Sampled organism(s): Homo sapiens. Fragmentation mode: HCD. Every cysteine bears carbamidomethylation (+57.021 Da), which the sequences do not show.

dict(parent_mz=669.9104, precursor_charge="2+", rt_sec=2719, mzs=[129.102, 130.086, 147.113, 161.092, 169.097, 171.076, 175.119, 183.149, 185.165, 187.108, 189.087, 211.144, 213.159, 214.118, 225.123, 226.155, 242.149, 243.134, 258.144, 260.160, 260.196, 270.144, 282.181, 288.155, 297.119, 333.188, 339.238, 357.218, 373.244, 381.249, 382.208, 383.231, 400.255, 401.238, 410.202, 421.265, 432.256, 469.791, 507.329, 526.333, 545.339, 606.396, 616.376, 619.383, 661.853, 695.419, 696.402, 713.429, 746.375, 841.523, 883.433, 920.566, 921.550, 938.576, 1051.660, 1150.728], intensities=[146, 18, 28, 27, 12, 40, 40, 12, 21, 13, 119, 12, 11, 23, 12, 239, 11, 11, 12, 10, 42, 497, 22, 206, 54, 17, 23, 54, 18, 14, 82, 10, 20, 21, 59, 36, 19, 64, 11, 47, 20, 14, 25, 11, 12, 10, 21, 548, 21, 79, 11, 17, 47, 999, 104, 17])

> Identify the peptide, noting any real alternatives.
- TSVLPKPALVASR | almost certain

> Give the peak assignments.
y1 at 175.119, y3 at 333.188, y4 at 432.256, y5 at 545.339, y6 at 616.376, y7 at 713.429, y7(2+) at 357.218, y8 at 841.523, y8(2+) at 421.265, y9 at 938.576, y9(2+) at 469.791, y10 at 1051.660, y10(2+) at 526.333, y11 at 1150.728, y12(2+) at 619.383, b2 at 189.087, b3 at 288.155, b4 at 401.238, y7-H2O at 695.419, y7-NH3 at 696.402, y9-H2O at 920.566, y9-NH3 at 921.550, b2-H2O at 171.076, b3-H2O at 270.144, b4-H2O at 383.231, a2 at 161.092, a3 at 260.160, a4 at 373.244, int. PA at 169.097, int. LP-CO at 183.149, int. VL-CO at 185.165, int. SV at 187.108, int. LP at 211.144, int. VL at 213.159, int. PK at 226.155, int. VAS at 258.144, int. PAL at 282.181, int. LPK at 339.238, int. PALV at 381.249, int. PKPAL at 507.329, int. PKPALV at 606.396

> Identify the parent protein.
Carbamoyl-phosphate synthase [ammonia], mitochondrial (CPS1, P31327), residues 407 to 419.

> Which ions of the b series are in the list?
b2, b3 and b4.